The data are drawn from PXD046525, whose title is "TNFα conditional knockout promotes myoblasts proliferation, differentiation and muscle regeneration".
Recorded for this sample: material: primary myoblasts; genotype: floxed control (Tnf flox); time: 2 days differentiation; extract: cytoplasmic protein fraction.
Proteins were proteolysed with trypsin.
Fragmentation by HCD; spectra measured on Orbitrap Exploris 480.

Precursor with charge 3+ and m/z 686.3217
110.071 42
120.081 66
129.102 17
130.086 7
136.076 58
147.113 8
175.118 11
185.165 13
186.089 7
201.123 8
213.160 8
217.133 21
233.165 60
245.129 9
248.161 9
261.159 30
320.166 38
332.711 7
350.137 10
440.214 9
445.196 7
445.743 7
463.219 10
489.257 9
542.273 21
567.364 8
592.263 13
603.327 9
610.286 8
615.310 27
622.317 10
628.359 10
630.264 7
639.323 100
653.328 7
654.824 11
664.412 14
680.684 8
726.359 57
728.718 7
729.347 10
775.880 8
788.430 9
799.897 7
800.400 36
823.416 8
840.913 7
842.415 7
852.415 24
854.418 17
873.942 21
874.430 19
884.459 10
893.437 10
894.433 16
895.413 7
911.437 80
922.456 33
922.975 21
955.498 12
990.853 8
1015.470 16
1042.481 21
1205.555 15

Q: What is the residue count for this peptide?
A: 17 residues.

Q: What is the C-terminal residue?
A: Arginine, i.e. R.

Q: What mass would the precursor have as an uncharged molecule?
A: 2055.943 Da = 3 × (m/z − 1.00728).

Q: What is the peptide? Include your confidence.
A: FIFSDLEYMGQSPGFYR (0.99)

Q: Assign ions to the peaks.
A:
639.323	y5
911.437	y8
120.081	imm(F)
233.165	a2
136.076	imm(Y)
726.359	y6
320.166	y5++
261.159	b2
852.415	b7
542.273	y4
1042.481	y9
854.418	y7
1015.470	b8
1205.555	y10
175.118	y1
893.437	y8-H2O
350.137	internal-FSD
463.219	internal-IFSD
610.286	b5
445.196	internal-SDLE

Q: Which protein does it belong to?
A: Tryptophan--tRNA ligase, cytoplasmic (Wars1, P32921), residues 237 to 253.